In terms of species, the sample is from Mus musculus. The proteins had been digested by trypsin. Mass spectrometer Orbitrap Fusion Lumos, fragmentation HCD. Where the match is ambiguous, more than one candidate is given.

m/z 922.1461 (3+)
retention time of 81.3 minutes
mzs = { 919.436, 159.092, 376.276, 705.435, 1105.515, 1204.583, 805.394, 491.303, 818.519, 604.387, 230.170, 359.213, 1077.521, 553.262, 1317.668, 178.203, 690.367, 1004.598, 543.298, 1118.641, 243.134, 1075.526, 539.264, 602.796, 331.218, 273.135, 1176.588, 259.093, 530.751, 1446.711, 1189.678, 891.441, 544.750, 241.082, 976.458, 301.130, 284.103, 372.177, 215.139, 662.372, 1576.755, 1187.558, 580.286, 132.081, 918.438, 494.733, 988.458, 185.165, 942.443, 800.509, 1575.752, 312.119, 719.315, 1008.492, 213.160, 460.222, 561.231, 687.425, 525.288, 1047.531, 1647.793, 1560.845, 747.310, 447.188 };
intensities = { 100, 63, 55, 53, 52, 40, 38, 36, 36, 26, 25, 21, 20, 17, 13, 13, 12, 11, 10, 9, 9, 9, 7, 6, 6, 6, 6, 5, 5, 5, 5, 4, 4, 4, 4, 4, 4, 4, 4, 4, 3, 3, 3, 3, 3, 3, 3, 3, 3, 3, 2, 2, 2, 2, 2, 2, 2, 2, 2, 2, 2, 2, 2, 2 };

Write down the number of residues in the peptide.
It has 19 residues.

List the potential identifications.
(+229.16)-EPSFDNWVIEEANWLTLDK(+229.16)
Chance of being right: 99%

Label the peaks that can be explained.
919.436: b6+
159.092: Imm-W
376.276: y1+
705.435: y4+
1105.515: b7+
1204.583: b8+
805.394: b5+
491.303: y2+
818.519: y5+
604.387: y3+
230.170: intact tag
359.213: b1+
1077.521: a7+
1317.668: b9+
690.367: b4+
1004.598: y6+
543.298: b3+
1118.641: y7+
243.134: int(IE)
331.218: a1+
273.135: int(NW-CO)
1176.588: a8+
259.093: int(EE)
1446.711: b10+
1189.678: y8+
891.441: a6+
241.082: int(EE-H2O)
301.130: int(NW)
372.177: int(IEE)
215.139: int(LT)
662.372: a4+
1576.755: b11+ 13C
1187.558: b8-NH3+
185.165: int(VI-CO)
800.509: y5-H2O+
1575.752: b11+
213.160: int(VI)
561.231: int(PSFDN)
687.425: y4-H2O+
525.288: b3-H2O+
1560.845: y11+
747.310: int(PSFDNW)
447.188: int(PSFD)

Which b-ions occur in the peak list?
b1, b3, b4, b5, b6, b7, b8, b9, b10 and b11.

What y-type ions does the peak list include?
y1, y2, y3, y4, y5, y6, y7, y8 and y11.

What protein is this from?
Glycine N-methyltransferase (Gnmt, Q9QXF8), residues 105 to 123.

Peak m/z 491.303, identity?
That's y2+ at m/z 491.303, in other words the last 2 residues (DK), charge 1+.